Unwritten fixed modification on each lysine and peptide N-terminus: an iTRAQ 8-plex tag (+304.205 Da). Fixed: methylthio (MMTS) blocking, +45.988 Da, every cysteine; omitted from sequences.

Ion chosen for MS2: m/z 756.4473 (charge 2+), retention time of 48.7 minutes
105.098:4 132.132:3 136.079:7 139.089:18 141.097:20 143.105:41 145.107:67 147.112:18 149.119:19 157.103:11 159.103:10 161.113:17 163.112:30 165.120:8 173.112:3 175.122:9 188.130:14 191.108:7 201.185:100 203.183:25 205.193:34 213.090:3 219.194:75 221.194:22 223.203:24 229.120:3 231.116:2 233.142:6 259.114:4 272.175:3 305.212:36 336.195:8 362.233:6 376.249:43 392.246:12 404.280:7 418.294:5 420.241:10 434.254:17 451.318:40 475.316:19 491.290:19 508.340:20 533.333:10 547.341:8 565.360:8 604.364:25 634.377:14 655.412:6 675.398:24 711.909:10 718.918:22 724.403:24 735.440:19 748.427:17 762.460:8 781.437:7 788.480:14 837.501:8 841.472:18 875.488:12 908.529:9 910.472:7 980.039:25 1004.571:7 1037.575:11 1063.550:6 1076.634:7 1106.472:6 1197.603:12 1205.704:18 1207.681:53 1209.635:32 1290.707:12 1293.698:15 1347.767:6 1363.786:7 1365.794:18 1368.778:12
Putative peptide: AVEAISEGK
Confidence: secure
Other candidates: none found
Molecular formula: C52[13C]14H114N16[15N]2O21; Theoretical neutral mass: 1510.8816 Da; Mass error: -1.0 ppm; Matched intensity: 21%; Stretches of unproven order: S6-E7
Interpreted peaks: tag ion 305.21, b1+ 376.25, y1+ 451.32, b2+ 475.32, y2+ 508.34, b3+ 604.36, b4+ 675.40, y4+ 724.40, b5+ 788.48, y5+ 837.50, y6+ 908.53, b7+ 1004.57, y7+ 1037.58

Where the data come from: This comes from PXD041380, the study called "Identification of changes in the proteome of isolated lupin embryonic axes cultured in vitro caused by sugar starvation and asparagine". Organisms in this study: Lupinus albus and Lupinus mutabilis. The sample: material: embryonic axes; time: 96 h in vitro culture; medium: Heller medium. Proteins were digested with trypsin. Tandem mass spectra were obtained on Q Exactive.